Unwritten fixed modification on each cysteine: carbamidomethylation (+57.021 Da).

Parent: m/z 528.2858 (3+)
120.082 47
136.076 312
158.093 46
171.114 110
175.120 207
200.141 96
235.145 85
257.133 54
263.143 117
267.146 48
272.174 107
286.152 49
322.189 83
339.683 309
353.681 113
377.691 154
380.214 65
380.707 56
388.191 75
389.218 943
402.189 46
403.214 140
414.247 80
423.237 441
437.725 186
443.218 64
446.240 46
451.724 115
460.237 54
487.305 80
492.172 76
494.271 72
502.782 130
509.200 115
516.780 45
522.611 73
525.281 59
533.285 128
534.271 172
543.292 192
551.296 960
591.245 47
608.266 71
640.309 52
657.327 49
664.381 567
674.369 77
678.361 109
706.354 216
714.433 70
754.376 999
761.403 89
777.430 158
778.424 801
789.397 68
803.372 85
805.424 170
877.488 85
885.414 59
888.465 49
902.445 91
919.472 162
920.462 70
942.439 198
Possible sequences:
1) REKEYVNIQTFR (0.99)
Molecular formula: C70H111N21O21; Calculated mass: 1581.8263 Da; Share of listed intensity explained: 56%; Neutral mass: 1581.836 Da; Order not fixed by the main ion series: R1-E2
Fragment ions:
120.082 47 F immonium
136.076 312 Y immonium
158.093 46 y1-17
171.114 110 none
175.120 207 y1
200.141 96 none
235.145 85 none
257.133 54 none
263.143 117 b4-18^2
267.146 48 y4-18^2
272.174 107 none
286.152 49 b2
322.189 83 y2
339.683 309 none
353.681 113 b5^2
377.691 154 none
380.214 65 none
380.707 56 y6-18^2
388.191 75 none
389.218 943 none
402.189 46 none
403.214 140 b6^2
414.247 80 b3
423.237 441 y3
437.725 186 none
443.218 64 none
446.240 46 none
451.724 115 b7-17^2
460.237 54 b7^2
487.305 80 none
492.172 76 none
494.271 72 none
502.782 130 none
509.200 115 none
516.780 45 b8^2
522.611 73 parent-17^3
525.281 59 b4-18
533.285 128 y4-18
534.271 172 y4-17
543.292 192 b4
551.296 960 y4
591.245 47 none
608.266 71 none
640.309 52 none
657.327 49 none
664.381 567 y5
674.369 77 none
678.361 109 a5
706.354 216 b5
714.433 70 none
754.376 999 none
761.403 89 y6-17
777.430 158 a6
778.424 801 y6
789.397 68 none
803.372 85 none
805.424 170 b6
877.488 85 y7
885.414 59 none
888.465 49 none
902.445 91 b7-17
919.472 162 b7
920.462 70 none
942.439 198 none

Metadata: The analysed material came from Homo sapiens. The protease here was trypsin. Fragmentation was carried out by HCD.